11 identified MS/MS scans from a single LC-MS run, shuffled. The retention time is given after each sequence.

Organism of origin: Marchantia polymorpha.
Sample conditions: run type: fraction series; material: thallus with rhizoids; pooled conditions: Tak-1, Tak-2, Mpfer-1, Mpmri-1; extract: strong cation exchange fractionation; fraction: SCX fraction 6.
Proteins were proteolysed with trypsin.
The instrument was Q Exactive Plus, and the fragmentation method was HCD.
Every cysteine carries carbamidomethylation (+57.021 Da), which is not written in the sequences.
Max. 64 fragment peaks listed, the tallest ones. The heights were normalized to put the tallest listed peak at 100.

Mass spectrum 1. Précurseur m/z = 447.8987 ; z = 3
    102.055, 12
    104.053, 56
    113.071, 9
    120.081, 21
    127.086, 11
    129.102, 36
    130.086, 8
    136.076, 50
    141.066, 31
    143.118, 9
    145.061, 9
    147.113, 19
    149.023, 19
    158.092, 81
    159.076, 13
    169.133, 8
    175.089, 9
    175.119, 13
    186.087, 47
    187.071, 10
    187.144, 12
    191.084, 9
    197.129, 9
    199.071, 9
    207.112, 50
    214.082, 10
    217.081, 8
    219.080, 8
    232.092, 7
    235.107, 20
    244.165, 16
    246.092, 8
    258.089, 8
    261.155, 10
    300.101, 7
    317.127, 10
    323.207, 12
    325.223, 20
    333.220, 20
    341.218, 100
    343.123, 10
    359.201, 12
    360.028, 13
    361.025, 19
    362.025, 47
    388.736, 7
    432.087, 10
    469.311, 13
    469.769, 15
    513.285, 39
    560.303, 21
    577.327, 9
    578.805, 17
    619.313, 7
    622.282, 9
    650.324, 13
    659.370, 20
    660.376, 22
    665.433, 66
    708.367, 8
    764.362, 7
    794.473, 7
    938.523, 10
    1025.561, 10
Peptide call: NAMSGSEPVKPPK [very strong, 99%]
Annotation: 147.113 is y1 | 244.165 is y2 | 341.218 is y3 | 469.311 is y4 | 665.433 is y6 | 333.220 is y6^2+ | 794.473 is y7 | 938.523 is y9 | 469.769 is y9^2+ | 1025.561 is y10 | 513.285 is y10^2+ | 578.805 is y11^2+ | 186.087 is b2 | 317.127 is b3 | 129.102 is y1-18 | 130.086 is y1-17 | 323.207 is y3-18 | 388.736 is y7-18^2+ | 300.101 is b3-17 | 158.092 is a2 | 145.061 is int SG | 169.133 is int PV-28 | 191.084 is int MS-28 | 197.129 is int PV | 199.071 is int SE-18 | 214.082 is int SGS-18 | 217.081 is int SE | 219.080 is int MS | 232.092 is int SGS | 325.223 is int PVK | 102.055 is Imm-E | 104.053 is Imm-M
RT (min): 29.7

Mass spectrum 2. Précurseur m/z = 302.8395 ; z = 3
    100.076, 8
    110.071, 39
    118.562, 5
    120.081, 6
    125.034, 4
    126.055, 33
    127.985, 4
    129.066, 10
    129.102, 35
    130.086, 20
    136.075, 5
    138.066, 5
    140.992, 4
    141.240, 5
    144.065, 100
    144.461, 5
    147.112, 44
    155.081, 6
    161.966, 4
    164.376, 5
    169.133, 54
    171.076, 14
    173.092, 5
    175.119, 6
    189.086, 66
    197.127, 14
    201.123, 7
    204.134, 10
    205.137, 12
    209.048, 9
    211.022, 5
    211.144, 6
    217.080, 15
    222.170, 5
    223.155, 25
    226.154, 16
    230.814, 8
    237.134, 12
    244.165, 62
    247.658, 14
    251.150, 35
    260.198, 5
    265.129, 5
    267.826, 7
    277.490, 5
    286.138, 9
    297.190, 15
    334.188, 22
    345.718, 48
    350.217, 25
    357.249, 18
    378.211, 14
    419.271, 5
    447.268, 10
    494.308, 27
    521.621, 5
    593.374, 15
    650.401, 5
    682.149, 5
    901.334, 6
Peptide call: DTPVHLPK [very strong, 99%]
Annotation: 147.112 is y1 | 244.165 is y2 | 357.249 is y3 | 494.308 is y4 | 247.658 is y4^2+ | 593.374 is y5 | 297.190 is y5^2+ | 345.718 is y6^2+ | 230.814 is y6^3+ | 217.080 is b2 | 129.102 is y1-18 | 130.086 is y1-17 | 226.154 is y2-18 | 189.086 is a2 | 286.138 is a3 | 334.188 is int PVH | 350.217 is int VHL | 447.268 is int PVHL | 110.071 is Imm-H
RT (min): 38.9

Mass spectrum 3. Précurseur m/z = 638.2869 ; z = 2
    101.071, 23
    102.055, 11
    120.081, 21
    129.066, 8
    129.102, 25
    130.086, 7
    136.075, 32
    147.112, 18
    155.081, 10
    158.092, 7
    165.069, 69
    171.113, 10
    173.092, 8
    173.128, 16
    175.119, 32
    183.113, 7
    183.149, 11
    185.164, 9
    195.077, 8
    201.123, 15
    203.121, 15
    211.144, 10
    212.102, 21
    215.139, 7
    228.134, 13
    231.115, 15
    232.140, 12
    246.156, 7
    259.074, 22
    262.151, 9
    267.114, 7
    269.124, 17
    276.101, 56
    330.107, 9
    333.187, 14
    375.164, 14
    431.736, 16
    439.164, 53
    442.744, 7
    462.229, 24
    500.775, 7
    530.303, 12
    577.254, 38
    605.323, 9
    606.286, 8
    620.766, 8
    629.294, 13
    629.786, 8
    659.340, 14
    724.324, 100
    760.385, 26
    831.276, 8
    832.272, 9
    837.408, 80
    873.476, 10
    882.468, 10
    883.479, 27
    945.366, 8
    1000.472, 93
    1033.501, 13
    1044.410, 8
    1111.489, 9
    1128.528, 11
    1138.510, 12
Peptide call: M(+15.99)QYLFDETGR [very strong, 99%]
Annotation: 175.119 is y1 | 232.140 is y2 | 333.187 is y3 | 462.229 is y4 | 577.254 is y5 | 724.324 is y6 | 837.408 is y7 | 1000.472 is y8 | 1128.528 is y9 | 276.101 is b2 | 439.164 is b3 | 158.092 is y1-17 | 212.102 is b2-64 | 259.074 is b2-17 | 375.164 is b3-64 | 606.286 is precursor-64^2+ | 101.071 is Imm-Q | 102.055 is Imm-E | 120.081 is Imm-F | 136.075 is Imm-Y
RT (min): 60.1

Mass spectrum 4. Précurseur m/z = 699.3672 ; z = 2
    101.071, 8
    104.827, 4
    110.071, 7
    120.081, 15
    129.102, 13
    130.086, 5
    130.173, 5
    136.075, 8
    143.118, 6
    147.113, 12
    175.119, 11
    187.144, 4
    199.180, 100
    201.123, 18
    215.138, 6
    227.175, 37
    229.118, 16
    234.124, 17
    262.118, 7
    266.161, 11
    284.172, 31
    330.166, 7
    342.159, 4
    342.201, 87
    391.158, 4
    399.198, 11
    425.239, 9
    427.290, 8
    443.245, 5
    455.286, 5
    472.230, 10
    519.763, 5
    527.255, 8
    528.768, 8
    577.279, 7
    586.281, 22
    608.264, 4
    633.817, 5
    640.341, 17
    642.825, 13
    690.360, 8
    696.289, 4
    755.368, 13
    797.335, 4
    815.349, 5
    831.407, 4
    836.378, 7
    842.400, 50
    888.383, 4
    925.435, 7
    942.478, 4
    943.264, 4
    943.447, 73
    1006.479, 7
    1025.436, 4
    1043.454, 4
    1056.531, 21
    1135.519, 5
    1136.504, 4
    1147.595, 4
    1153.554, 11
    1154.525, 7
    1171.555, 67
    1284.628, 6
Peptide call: LLDLTSDLQDHK [very strong, 99%]
Annotation: 147.113 is y1 | 284.172 is y2 | 399.198 is y3 | 527.255 is y4 | 640.341 is y5 | 755.368 is y6 | 842.400 is y7 | 943.447 is y8 | 472.230 is y8^2+ | 1056.531 is y9 | 528.768 is y9^2+ | 1171.555 is y10 | 586.281 is y10^2+ | 642.825 is y11^2+ | 227.175 is b2 | 342.201 is b3 | 455.286 is b4 | 129.102 is y1-18 | 130.086 is y1-17 | 266.161 is y2-18 | 925.435 is y8-18 | 519.763 is y9-18^2+ | 1153.554 is y10-18 | 1154.525 is y10-17 | 577.279 is y10-18^2+ | 633.817 is y11-18^2+ | 199.180 is a2 | 427.290 is a4 | 690.360 is precursor-18^2+ | 187.144 is int LT-28 | 201.123 is int LD-28 | 215.138 is int LT | 229.118 is int LD | 330.166 is int DLT | 101.071 is Imm-Q | 110.071 is Imm-H
RT (min): 69.9

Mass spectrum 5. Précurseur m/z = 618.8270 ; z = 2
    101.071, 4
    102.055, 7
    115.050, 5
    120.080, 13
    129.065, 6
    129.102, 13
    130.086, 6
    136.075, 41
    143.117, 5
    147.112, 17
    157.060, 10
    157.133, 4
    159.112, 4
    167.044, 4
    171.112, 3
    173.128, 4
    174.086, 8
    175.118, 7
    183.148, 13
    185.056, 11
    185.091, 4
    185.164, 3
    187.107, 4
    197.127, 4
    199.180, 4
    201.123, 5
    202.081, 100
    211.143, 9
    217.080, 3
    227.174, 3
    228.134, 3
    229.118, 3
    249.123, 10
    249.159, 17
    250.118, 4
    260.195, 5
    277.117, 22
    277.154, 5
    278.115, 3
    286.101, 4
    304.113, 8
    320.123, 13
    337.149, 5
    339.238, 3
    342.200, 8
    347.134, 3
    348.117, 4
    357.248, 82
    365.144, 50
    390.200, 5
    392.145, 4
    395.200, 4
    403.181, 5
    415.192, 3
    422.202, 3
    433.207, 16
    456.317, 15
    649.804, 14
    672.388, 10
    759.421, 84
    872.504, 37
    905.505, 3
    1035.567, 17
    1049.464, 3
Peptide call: SNYISSEVPLK [very strong, 99%]
Annotation: 147.112 is y1 | 260.195 is y2 | 357.248 is y3 | 456.317 is y4 | 672.388 is y6 | 759.421 is y7 | 872.504 is y8 | 1035.567 is y9 | 202.081 is b2 | 365.144 is b3 | 129.102 is y1-18 | 130.086 is y1-17 | 339.238 is y3-18 | 185.056 is b2-17 | 347.134 is b3-18 | 348.117 is b3-17 | 174.086 is a2 | 337.149 is a3 | 173.128 is int IS-28 | 183.148 is int PL-28 | 197.127 is int VP | 201.123 is int IS | 211.143 is int PL | 217.080 is int SE | 229.118 is int EV | 249.159 is int YI-28 | 250.118 is int NY-28 | 277.154 is int YI | 278.115 is int NY | 286.101 is int SSE-18 | 304.113 is int SSE | 403.181 is int SSEV | 102.055 is Imm-E | 136.075 is Imm-Y
RT (min): 62.5

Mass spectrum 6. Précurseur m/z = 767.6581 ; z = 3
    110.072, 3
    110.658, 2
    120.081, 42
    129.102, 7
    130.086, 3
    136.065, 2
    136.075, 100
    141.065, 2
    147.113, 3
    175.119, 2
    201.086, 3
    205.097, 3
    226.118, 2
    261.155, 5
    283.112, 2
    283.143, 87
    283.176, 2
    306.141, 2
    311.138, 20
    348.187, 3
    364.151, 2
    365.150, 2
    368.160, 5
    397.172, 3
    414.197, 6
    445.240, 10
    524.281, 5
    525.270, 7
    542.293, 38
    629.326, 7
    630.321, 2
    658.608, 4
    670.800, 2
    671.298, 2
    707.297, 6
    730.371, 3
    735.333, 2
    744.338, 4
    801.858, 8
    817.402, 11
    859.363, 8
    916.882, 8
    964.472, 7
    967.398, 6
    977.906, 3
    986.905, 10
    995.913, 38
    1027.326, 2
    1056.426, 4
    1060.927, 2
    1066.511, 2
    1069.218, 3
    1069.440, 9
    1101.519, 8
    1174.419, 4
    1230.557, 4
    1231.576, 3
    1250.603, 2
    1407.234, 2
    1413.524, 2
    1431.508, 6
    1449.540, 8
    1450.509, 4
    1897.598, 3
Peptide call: YFGTDDDEQEHFSTSPPSNK [very strong, 99%]
Annotation: 147.113 is y1 | 261.155 is y2 | 348.187 is y3 | 445.240 is y4 | 542.293 is y5 | 629.326 is y6 | 730.371 is y7 | 817.402 is y8 | 964.472 is y9 | 1101.519 is y10 | 744.338 is y13^2+ | 801.858 is y14^2+ | 859.363 is y15^2+ | 916.882 is y16^2+ | 967.398 is y17^2+ | 995.913 is y18^2+ | 1069.440 is y19^2+ | 311.138 is b2 | 368.160 is b3 | 129.102 is y1-18 | 130.086 is y1-17 | 524.281 is y5-18 | 525.270 is y5-17 | 671.298 is y12-17^2+ | 735.333 is y13-18^2+ | 986.905 is y18-18^2+ | 1060.927 is y19-17^2+ | 283.143 is a2 | 205.097 is int FG | 110.072 is Imm-H | 120.081 is Imm-F | 136.075 is Imm-Y
RT (min): 57.4

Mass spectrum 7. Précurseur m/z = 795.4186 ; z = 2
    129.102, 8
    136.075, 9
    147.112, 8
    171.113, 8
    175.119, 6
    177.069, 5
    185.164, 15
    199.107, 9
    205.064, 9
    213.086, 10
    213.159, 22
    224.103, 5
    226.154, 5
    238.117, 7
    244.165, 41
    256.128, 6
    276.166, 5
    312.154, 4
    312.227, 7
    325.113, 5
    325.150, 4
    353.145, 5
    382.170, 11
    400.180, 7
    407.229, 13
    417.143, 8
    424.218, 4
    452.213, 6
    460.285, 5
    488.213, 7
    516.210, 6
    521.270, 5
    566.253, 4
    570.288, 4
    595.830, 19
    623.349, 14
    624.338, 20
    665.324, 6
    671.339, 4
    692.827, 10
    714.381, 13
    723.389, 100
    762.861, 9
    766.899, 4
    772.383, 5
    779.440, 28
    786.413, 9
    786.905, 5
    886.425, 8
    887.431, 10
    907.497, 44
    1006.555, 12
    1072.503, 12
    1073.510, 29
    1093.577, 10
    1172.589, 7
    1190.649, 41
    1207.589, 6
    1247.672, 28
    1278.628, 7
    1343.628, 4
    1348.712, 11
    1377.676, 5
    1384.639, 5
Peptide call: GSPTGPSVQGVYALTR [very strong, 99%]
Annotation: 175.119 is y1 | 276.166 is y2 | 460.285 is y4 | 623.349 is y5 | 779.440 is y7 | 907.497 is y8 | 1006.555 is y9 | 1190.649 is y11 | 595.830 is y11^2+ | 1247.672 is y12 | 624.338 is y12^2+ | 1348.712 is y13 | 723.389 is y14^2+ | 766.899 is y15^2+ | 400.180 is b5 | 714.381 is y14-18^2+ | 224.103 is b3-18 | 325.150 is b4-18 | 382.170 is b5-18 | 566.253 is b7-18 | 665.324 is b8-18 | 786.413 is precursor-18^2+ | 786.905 is precursor-17^2+ | 171.113 is int PT-28 | 199.107 is int PT | 238.117 is int PTG-18 | 256.128 is int PTG | 136.075 is Imm-Y
Apparently also in the isolation window: M(+15.99)GPDVWNTTYYPK [z=2] - 147.112 is y1 | 205.064 is b2 | 244.165 is y2 | 407.229 is y3 | 417.143 is b4 | 516.210 is b5 | 570.288 is y4 | 671.339 is y5 | 772.383 is y6 | 886.425 is y7 | 1072.503 is y8
RT (min): 74.1

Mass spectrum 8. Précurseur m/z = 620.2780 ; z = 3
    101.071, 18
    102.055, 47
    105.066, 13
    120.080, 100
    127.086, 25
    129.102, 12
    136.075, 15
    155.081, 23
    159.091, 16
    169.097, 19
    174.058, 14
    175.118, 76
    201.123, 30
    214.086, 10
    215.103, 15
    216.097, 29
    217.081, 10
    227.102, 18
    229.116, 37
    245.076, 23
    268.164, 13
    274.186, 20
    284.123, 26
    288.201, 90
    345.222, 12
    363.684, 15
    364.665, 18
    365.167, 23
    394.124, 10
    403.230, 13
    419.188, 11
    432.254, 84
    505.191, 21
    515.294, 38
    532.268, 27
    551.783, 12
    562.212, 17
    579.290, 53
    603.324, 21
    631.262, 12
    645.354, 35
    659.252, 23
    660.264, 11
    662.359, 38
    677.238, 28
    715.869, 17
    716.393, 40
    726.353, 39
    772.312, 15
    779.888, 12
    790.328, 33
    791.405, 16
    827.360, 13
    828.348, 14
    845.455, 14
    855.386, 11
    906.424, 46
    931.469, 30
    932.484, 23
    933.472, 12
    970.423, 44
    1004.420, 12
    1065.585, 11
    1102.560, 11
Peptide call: GPEYDDLVDEFM(+15.99)SAVR [very strong, 99%]
Annotation: 175.118 is y1 | 274.186 is y2 | 345.222 is y3 | 432.254 is y4 | 579.290 is y5 | 726.353 is y6 | 363.684 is y6^2+ | 970.423 is y8 | 155.081 is b2 | 284.123 is b3 | 562.212 is b5 | 677.238 is b6 | 790.328 is b7 | 1004.420 is b9 | 515.294 is y5-64 | 662.359 is y6-64 | 791.405 is y7-64 | 906.424 is y8-64 | 772.312 is b7-18 | 127.086 is a2 | 394.124 is int YDD | 505.191 is int PEYD | 102.055 is Imm-E | 120.080 is Imm-F | 136.075 is Imm-Y
Apparently also in the isolation window: VEEDWPAVSQALEDIR [z=3] - 229.116 is b2 | 288.201 is y2 | 403.230 is y3 | 532.268 is y4 | 645.354 is y5 | 716.393 is y6
RT (min): 90.5

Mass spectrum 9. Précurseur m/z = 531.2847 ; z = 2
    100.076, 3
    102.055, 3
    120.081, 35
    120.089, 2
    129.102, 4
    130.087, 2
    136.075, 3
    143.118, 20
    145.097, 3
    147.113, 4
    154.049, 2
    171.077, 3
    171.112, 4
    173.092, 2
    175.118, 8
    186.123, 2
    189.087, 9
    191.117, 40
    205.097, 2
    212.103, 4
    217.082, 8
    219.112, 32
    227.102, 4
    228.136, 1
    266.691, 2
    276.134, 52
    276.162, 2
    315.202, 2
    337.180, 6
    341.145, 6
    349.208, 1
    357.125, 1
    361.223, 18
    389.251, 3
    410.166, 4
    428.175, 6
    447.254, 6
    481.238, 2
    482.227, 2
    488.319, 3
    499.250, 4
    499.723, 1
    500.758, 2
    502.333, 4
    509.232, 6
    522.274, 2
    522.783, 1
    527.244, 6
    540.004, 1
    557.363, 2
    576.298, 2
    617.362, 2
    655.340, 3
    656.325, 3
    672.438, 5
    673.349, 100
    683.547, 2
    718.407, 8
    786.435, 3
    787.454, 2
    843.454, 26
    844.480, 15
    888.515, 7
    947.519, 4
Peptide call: AFGIPENSVK [very strong, 99%]
Annotation: 147.113 is y1 | 447.254 is y4 | 576.298 is y5 | 673.349 is y6 | 337.180 is y6^2+ | 786.435 is y7 | 843.454 is y8 | 219.112 is b2 | 276.134 is b3 | 129.102 is y1-18 | 130.087 is y1-17 | 315.202 is y3-18 | 655.340 is y6-18 | 656.325 is y6-17 | 191.117 is a2 | 522.274 is precursor-18^2+ | 143.118 is int GI-28 | 171.112 is int GI | 205.097 is int FG | 227.102 is int PE | 341.145 is int PEN | 428.175 is int PENS | 527.244 is int PENSV | 102.055 is Imm-E | 120.081 is Imm-F
RT (min): 56.9

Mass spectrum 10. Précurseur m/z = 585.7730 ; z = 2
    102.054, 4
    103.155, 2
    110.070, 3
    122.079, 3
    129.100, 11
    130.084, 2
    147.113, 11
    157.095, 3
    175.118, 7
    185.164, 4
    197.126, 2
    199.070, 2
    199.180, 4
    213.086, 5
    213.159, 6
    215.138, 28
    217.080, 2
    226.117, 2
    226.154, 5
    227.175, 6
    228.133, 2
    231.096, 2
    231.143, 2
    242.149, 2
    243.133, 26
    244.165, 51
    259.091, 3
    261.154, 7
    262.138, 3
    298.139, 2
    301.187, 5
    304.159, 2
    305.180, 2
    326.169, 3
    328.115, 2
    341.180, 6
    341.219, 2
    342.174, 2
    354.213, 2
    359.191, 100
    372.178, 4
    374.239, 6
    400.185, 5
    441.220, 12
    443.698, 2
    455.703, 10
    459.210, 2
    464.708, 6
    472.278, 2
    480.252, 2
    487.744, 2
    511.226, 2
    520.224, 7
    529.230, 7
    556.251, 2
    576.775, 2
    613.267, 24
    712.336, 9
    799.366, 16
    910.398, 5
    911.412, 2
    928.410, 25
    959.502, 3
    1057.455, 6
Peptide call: LEESVGDHER [very strong, 99%]
Annotation: 175.118 is y1 | 304.159 is y2 | 441.220 is y3 | 556.251 is y4 | 613.267 is y5 | 712.336 is y6 | 799.366 is y7 | 400.185 is y7^2+ | 928.410 is y8 | 464.708 is y8^2+ | 1057.455 is y9 | 529.230 is y9^2+ | 243.133 is b2 | 372.178 is b3 | 459.210 is b4 | 910.398 is y8-18 | 455.703 is y8-18^2+ | 520.224 is y9-18^2+ | 215.138 is a2 | 129.100 is int VG-28 | 157.095 is int VG | 199.070 is int ES-18 | 217.080 is int ES | 231.096 is int EE-28 | 259.091 is int EE | 102.054 is Imm-E | 110.070 is Imm-H
RT (min): 18.3

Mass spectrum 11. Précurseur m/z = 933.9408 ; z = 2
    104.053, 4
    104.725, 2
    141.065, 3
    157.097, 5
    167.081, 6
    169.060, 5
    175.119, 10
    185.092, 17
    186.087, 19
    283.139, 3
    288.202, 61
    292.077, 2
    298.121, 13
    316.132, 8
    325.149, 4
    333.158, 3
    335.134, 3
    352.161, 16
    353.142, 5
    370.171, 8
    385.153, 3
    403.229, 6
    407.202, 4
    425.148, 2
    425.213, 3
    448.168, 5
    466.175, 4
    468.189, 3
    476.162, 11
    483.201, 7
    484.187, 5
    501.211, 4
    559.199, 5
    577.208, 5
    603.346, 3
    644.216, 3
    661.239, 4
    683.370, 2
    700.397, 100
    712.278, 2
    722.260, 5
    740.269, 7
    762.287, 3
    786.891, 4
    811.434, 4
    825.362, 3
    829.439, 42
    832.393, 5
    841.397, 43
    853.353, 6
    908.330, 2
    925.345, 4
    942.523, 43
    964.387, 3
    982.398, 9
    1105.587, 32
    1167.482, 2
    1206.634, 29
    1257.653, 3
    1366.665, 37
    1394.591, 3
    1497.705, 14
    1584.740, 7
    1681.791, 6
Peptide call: ANPSMCTYLEPSLDIR [very strong, 99%]
Annotation: 175.119 is y1 | 288.202 is y2 | 403.229 is y3 | 603.346 is y5 | 700.397 is y6 | 829.439 is y7 | 942.523 is y8 | 1105.587 is y9 | 1206.634 is y10 | 1366.665 is y11 | 1497.705 is y12 | 1584.740 is y13 | 1681.791 is y14 | 841.397 is y14^2+ | 186.087 is b2 | 283.139 is b3 | 370.171 is b4 | 501.211 is b5 | 661.239 is b6 | 762.287 is b7 | 925.345 is b8 | 1167.482 is b10 | 683.370 is y6-17 | 811.434 is y7-18 | 832.393 is y14-18^2+ | 169.060 is b2-17 | 352.161 is b4-18 | 353.142 is b4-17 | 483.201 is b5-18 | 484.187 is b5-17 | 644.216 is b6-17 | 908.330 is b8-17 | 157.097 is int PS-28 | 167.081 is int PS-18 | 185.092 is int PS | 292.077 is int MC | 298.121 is int PSM-18 | 316.132 is int PSM | 425.148 is int CTY | 476.162 is int PSMC | 577.208 is int PSMCT | 740.269 is int PSMCTY | 104.053 is Imm-M
RT (min): 82.5